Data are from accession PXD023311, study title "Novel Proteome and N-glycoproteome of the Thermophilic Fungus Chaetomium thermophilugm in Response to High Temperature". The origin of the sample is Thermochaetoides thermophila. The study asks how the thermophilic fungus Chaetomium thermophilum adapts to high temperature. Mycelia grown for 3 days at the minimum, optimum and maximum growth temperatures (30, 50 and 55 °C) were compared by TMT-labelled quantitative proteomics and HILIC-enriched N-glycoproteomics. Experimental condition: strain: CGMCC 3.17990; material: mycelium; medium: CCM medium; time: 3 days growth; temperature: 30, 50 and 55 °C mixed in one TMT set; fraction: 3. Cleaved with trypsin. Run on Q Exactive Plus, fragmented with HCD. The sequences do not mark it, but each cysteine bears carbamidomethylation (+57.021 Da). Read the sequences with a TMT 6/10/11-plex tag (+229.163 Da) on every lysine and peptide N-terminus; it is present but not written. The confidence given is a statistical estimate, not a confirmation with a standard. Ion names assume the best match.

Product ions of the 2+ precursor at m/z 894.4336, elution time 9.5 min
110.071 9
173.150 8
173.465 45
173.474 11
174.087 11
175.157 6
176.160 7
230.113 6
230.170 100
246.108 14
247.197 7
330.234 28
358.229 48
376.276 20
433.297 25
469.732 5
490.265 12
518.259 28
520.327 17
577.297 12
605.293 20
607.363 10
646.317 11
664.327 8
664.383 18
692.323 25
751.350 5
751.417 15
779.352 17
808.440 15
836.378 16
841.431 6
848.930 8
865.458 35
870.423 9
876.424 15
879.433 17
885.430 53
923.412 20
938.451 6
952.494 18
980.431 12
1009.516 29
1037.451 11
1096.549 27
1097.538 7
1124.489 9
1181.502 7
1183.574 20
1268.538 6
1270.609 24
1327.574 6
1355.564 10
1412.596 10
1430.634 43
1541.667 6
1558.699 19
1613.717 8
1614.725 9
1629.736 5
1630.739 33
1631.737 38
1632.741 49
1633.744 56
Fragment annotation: 376.28: y1; 433.30: y2; 520.33: y3; 607.36: y4; 664.38: y5; 751.42: y6; 808.44: y7; 865.46: y8; 952.49: y9; 1009.52: y10; 1096.55: y11; 1183.57: y12; 1270.61: y13; 1430.63: y14; 358.23: b1; 518.26: b2; 605.29: b3; 692.32: b4; 779.35: b5; 836.38: b6; 923.41: b7; 980.43: b8; 1037.45: b9; 1124.49: b10; 1181.50: b11; 1268.54: b12; 1355.56: b13; 1412.60: b14; 330.23: a1; 490.27: a2; 577.30: a3; 664.33: a4; 1327.57: a13; 885.43: p-H2O++; 230.17: whole tag
Interpretation: QCSSSGSGGSGSSGK
Confidence in the match: secure, 99%
Not ruled out: -
Modifications: only the fixed ones | Monoisotopic mass: 1786.8521 Da | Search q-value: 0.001 | From protein: SH3b domain-containing protein (CTHT_0064900, G0SG36) | Protein positions: 91-105